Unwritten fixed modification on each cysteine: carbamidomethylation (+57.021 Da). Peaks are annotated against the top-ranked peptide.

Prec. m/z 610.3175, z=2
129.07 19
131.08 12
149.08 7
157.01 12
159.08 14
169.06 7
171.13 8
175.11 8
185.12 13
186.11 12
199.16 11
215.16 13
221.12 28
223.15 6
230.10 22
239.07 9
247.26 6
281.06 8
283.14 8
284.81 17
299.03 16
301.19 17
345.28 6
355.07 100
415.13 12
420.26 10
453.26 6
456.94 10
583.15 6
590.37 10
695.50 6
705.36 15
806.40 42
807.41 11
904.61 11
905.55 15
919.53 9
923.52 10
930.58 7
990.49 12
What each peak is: a2 (131.08) | b2 (159.08) | y1 (175.11) | b3 (230.10) | b4-H2O (283.14) | b4 (301.19) | y4 (420.26) | y6 (590.37) | y7 (705.36) | y8 (806.40) | y8 isotope (807.41) | y9 (919.53) | a11 (930.58) | y10 (990.49)
Proposed peptide: SAAAITDAVASSR (confidence 0.99)
Calculated mass: 1218.6204 Da
Mass error: +0.0 ppm
Matched intensity: 35%
Backbone bonds with an ion: 8 of 12
Source protein: Pyridoxal-dependent decarboxylase (MSMEI_3426, I7GBI6)
Observed mass: 1218.620 Da
Stretches of unproven order: S1-A2, A8-V9, A10-S12

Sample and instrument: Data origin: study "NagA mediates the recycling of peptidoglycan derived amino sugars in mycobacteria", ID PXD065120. The sample was prepared from Mycolicibacterium smegmatis. Experimental condition: material: whole cells; medium: Middlebrook 7H9; time: mid-exponential phase (OD600 0.8); genotype: nagA deletion mutant. Proteolysis was carried out with trypsin. Mass spectrometer: Orbitrap Fusion. The fragment scans are low resolution (about ±0.5 m/z).